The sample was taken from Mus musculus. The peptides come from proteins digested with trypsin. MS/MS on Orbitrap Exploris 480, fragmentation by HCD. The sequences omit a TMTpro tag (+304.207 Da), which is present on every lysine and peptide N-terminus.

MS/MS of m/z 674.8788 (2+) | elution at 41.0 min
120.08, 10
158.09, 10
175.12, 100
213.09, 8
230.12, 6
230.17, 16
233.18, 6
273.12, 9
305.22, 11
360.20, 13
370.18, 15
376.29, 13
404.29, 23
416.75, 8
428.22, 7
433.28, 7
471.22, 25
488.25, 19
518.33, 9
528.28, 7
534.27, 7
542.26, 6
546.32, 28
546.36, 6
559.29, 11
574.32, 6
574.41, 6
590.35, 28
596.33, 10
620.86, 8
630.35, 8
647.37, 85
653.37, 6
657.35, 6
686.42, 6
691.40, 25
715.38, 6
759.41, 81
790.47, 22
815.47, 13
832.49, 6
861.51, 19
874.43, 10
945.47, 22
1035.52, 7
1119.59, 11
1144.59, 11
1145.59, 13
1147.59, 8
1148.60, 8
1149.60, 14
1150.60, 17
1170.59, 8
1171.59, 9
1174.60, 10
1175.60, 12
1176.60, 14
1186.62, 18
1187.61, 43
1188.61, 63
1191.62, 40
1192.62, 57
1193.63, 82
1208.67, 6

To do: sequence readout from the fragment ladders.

Precursor m/z 674.8788, charge 2+, neutral mass 1347.743 Da.

y series | from C-terminus | start H2O + H+ (19.018):
y1 175.12: +156.10 = R
y ion 488.25: +313.13 = a gap (residues unknown)
y ion 559.29: +71.04 = A
y ion 759.41: +200.12 = perhaps L/I + S, or T + V (order unknown)
y ion 874.43: +115.02 = D
y ion 945.47: +71.04 = A
The last y ion falls 403.28 short of MH+, which corresponds to V with the terminal +304.21

b series, read from the N-terminus, beginning at a proton (1.007):
b1 404.29: +403.28 = V with the terminal +304.21
b ion 590.35: +186.06 = perhaps W, or A + D, or E + G (order unknown)
b ion 691.40: +101.05 = T
b ion 790.47: +99.07 = V
b ion 861.51: +71.04 = A

From these steps alone: VADTVA{313.13}R.

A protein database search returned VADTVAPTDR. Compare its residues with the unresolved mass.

Gap 313.13 -> PTD (313.127)
The peptide's calculated mass is 1347.732 Da.

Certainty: very high
Annotation: 175.12 (y1), 759.41 (y7), 590.35 (b3), 471.22 (y4-NH3), 691.40 (b4), 404.29 (b1), 790.47 (b5), 945.47 (y9), 861.51 (b6), 488.25 (y4), 376.29 (a1), 559.29 (y5), 305.22 (tag ion), 158.09 (y1-NH3), 874.43 (y8), 273.12 (y2-NH3), 542.26 (y5-NH3)